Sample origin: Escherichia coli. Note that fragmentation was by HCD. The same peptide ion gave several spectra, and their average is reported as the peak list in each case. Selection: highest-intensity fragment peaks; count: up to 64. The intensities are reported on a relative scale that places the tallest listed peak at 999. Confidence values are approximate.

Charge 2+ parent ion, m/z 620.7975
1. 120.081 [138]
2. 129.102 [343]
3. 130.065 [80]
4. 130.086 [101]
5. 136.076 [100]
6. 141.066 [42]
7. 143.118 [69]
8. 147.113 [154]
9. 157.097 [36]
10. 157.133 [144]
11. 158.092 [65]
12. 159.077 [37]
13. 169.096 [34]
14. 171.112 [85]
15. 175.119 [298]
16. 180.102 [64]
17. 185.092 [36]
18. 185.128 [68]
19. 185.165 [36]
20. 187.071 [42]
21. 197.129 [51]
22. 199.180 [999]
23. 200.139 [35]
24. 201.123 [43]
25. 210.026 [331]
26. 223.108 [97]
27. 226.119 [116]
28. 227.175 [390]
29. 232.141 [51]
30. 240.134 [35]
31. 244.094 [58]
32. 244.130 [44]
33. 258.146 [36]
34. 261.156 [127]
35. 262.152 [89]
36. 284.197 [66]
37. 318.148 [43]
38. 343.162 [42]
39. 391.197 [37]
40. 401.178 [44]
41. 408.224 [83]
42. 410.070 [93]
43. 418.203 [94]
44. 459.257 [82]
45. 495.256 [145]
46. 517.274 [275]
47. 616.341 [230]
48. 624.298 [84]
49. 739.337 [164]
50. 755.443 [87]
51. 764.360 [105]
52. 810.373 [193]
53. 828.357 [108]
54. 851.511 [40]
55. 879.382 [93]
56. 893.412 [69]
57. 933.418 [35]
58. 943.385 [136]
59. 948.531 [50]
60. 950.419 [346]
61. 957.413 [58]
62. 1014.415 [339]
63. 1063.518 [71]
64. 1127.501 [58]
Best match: LLADGM[Oxidation]ESFNK
Estimated confidence: very high, 99%
Next best: -
Mods: oxidation on M6
Theoretical neutral mass: 1239.5805 Da
Matched intensity: 55%
Cleavages seen: 9 of 10
Source protein: Fumarate hydratase class II (fumC, P05042)
Residues: 375-385
Species: Escherichia coli
Peak assignments: 120.08 [imm F]; 129.10 [y1-H2O]; 130.09 [y1-NH3]; 147.11 [y1]; 157.13 [internal LA-CO]; 159.08 [internal AD-CO]; 185.13 [internal LA]; 187.07 [internal AD]; 199.18 [a2]; 227.18 [b2]; 244.09 [internal ADG]; 244.13 [y2-NH3]; 261.16 [y2]; 391.20 [y3-NH3]; 408.22 [y3]; 495.26 [y4]; 624.30 [y5]; 764.36 [y7-CH4SO]; 828.36 [y7]; 879.38 [y8-CH4SO]; 943.39 [y8]; 950.42 [y9-CH4SO]; 1014.42 [y9]; 1063.52 [y10-CH4SO]; 1127.50 [y10]